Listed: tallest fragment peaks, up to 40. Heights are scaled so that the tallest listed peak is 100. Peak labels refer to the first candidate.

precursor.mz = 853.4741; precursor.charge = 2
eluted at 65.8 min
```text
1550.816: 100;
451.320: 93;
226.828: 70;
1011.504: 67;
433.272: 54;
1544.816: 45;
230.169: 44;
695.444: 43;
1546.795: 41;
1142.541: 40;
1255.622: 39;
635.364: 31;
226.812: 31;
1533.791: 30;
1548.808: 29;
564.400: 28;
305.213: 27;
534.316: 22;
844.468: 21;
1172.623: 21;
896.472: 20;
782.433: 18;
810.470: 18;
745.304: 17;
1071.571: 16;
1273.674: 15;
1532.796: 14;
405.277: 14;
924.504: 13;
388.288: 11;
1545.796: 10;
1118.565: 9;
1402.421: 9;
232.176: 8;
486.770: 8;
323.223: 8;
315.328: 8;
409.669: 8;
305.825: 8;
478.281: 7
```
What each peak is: {"451.320": "y(1) +K(tmtpro)", "564.400": "y(2) +I", "695.444": "y(3) +M", "810.470": "y(4) +D", "924.504": "y(5) +N", "1071.571": "y(6) +F", "1172.623": "y(7) +T", "1273.674": "y(8) +T", "433.272": "b(1) +(tmtpro)-Q", "534.316": "b(2) +T", "635.364": "b(3) +T", "782.433": "b(4) +F", "896.472": "b(5) +N", "1011.504": "b(6) +D", "1142.541": "b(7) +M", "1255.622": "b(8) +I", "405.277": "a(1)", "844.468": "parent-H2O²⁺", "305.213": "tag ion"}
Peptide call: (tmtpro)-QTTFNDMIK(tmtpro)
Assignment confidence: 99%
Calculated mass: 1704.9366 Da; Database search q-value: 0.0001; Stretches of unproven order: none

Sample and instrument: The protease used was trypsin. Source instrument: Orbitrap Fusion Lumos.